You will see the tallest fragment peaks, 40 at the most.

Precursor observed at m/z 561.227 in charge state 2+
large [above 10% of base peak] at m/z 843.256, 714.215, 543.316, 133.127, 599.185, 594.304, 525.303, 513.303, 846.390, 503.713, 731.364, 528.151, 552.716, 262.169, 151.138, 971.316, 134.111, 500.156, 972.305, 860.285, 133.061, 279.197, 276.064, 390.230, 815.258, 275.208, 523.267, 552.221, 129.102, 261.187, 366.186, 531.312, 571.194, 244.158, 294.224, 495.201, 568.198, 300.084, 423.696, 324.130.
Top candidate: DC[Carbamidomethyl]DHADEQK[Label:2H(4)]
Reliability: 0.99
Modified residues: carbamidomethylation on C2 and a SILAC label on K9
Protein match: CCHC-type zinc finger nucleic acid binding protein (CNBP, P62633)
Position in protein: 110-118
Protein's organism: Homo sapiens
Order not fixed by the main ion series: none
Peak labels:
m/z 133.127: y1-H2O
m/z 134.111: y1-NH3
m/z 151.138: y1
m/z 261.187: y2-H2O
m/z 262.169: y2-NH3
m/z 276.064: b2
m/z 279.197: y2
m/z 324.130: DHA internal
m/z 366.186: y6²⁺
m/z 390.230: y3-H2O
m/z 423.696: y7²⁺
m/z 495.201: y8-NH3²⁺
m/z 500.156: a4
m/z 503.713: y8²⁺
m/z 523.267: y4
m/z 528.151: b4
m/z 552.221: precursor-H2O²⁺
m/z 552.716: precursor-NH3²⁺
m/z 571.194: a5
m/z 594.304: y5
m/z 599.185: b5
m/z 714.215: b6
m/z 731.364: y6
m/z 815.258: a7
m/z 843.256: b7
m/z 846.390: y7
m/z 971.316: b8

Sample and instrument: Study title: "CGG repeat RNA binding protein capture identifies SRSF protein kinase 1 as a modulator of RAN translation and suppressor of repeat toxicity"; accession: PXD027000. The sample is from Homo sapiens. Sample details: strain: HEK293T; material: cells; extract: FLAG pull-down of PP7-tagged RNA. Digest: trypsin. Setup: Orbitrap Fusion, HCD.